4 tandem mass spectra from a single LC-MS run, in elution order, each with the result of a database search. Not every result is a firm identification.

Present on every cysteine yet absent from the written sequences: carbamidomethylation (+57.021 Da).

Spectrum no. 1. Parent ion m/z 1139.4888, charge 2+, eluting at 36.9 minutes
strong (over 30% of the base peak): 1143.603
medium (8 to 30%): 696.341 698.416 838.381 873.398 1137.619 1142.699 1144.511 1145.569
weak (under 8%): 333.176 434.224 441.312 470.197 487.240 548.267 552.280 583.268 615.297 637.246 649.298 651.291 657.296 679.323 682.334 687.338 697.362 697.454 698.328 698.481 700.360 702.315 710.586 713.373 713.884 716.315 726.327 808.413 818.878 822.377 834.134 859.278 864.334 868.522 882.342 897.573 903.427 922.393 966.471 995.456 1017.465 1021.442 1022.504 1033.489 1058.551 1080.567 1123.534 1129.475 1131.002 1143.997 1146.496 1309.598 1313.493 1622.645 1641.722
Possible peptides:
- FSEGSESSASGGGGN(+0.98)GTGLGFTEGK 85%
- something else 15%
Formula: C93H140N26O41
Error: -1.7 ppm
Observed mass: 2276.963 Da
Order not fixed by the main ion series: F1-E6, S7-A9, G11-N15, G16-T17, G18-F21, E23-K25
Fragment matches: 882.342 -> b9, 864.334 -> b9-H2O, 808.413 -> y8, 434.224 -> y4, 1641.722 -> y19, 637.246 -> b6, 333.176 -> y3, 1622.645 -> b19-H2O, 1309.598 -> y15, 966.471 -> y10

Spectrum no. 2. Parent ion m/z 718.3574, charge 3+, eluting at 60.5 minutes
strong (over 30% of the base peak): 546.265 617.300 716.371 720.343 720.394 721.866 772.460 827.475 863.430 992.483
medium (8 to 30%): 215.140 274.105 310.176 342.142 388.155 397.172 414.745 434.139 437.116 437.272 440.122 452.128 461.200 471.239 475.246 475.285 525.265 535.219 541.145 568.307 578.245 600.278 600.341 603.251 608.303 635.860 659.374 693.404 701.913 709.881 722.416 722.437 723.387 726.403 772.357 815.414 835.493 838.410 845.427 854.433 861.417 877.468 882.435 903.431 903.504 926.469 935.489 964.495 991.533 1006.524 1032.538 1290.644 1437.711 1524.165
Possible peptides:
- (+26.02)-IKDYLLMEEEFVANQER 60%
- something else 40%
Observed mass: 2152.050 Da
Fragment matches: 716.371 -> y6, 617.300 -> y5, 546.265 -> y4, 772.460 -> b6, 863.430 -> y7, 992.483 -> y8, 1290.644 -> b10, 903.504 -> b7, 659.374 -> b5, 861.417 -> b14^2, 1032.538 -> b8, 1437.711 -> b11, 600.278 -> y5-NH3, 845.427 -> y7-H2O

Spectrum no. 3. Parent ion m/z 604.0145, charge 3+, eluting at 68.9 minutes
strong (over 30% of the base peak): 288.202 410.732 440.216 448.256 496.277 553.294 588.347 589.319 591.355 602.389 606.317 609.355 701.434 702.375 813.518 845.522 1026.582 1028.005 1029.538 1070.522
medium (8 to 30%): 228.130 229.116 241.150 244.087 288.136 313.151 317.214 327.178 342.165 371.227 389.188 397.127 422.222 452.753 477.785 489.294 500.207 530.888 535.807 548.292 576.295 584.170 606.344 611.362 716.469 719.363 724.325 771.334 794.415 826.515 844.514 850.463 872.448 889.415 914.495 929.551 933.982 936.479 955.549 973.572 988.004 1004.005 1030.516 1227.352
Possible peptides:
- PALVDLATGQEILATGIK 80%
- something else 20%
Observed mass: 1809.022 Da
Fragment matches: 602.389 -> y6, 609.355 -> b6, 496.277 -> b5, 591.355 -> b6-H2O, 844.514 -> y8, 489.294 -> y5, 477.785 -> y9-H2O^2, 317.214 -> y3, 826.515 -> y8-H2O, 955.549 -> y9-NH3

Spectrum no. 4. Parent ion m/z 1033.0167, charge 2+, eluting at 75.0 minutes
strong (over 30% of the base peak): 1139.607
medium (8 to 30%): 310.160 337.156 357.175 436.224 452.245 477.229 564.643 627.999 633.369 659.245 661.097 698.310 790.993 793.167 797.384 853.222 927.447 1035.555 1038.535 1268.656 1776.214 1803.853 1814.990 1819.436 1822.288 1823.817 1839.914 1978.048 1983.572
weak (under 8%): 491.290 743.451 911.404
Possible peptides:
- (+26.02)-YFVFDVEPPVGEATVGGQK 40%
- something else 60%
Observed mass: 2064.019 Da
Fragment matches: 1139.607 -> y12, 698.310 -> b5, 436.224 -> b3, 797.384 -> b6, 1268.656 -> y13, 357.175 -> internal VGEA, 337.156 -> b2

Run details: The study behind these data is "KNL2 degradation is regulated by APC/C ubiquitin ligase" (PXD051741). In terms of species, the sample is from Arabidopsis thaliana. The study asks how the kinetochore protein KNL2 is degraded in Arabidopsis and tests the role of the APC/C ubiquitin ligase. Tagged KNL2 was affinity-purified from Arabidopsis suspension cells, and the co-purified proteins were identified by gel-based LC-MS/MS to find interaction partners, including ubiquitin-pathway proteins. Conditions of this sample: extract: IgG bead affinity purification, in-gel tryptic digest. Protein digestion was performed with trypsin. Acquisition instrument: maXis.